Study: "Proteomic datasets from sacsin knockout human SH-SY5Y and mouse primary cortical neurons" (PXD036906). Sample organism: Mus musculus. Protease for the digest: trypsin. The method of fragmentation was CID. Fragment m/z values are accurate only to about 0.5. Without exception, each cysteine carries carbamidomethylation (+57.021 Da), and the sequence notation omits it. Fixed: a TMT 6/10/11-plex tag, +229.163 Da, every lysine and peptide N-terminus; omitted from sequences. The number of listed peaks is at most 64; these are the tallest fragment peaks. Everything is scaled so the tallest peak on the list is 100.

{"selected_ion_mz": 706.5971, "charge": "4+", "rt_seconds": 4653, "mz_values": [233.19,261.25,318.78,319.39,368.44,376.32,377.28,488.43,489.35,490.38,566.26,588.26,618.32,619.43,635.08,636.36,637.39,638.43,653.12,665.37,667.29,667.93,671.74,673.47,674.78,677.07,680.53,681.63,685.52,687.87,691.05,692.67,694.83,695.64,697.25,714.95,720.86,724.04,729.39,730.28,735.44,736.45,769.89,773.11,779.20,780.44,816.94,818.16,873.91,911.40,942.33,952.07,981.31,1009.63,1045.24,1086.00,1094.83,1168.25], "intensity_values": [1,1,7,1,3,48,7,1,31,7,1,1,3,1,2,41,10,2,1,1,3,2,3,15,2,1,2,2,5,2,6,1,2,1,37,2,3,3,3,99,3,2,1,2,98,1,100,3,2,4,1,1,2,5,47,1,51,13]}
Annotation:
y3++ 318.78
y4++ 368.44
y1 376.32
y1 M+1 377.28
y2 489.35
y2 M+1 490.38
y3-H2O 618.32
y3-H2O M+1 619.43
y3 636.36
y3 M+1 637.39
b16+++ 673.47
b5 729.39
y4 735.44
b14++ 873.91
y13++ 911.40
b16++ 1009.63
b17++ 1045.24
b18++ 1094.83
b19++ 1168.25
Candidates:
* APESDTGDEDQDQERDAVFLK: 99%
Modifications: only the fixed ones | Molecular formula: C113[13C]8H189N29[15N]2O46 | Mass error: -0.7 ppm | Intensity explained: 43% | Bond coverage: 8 of 20 | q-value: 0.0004 | Protein: Erythrocyte membrane protein band 4.1 like 1 (Epb41l1, E9PV14) | Organism: Mus musculus | Neutral mass: 2822.359 Da | Order not shown by the fragments: A1-D5, T6-D8, E9-E14, R15-D16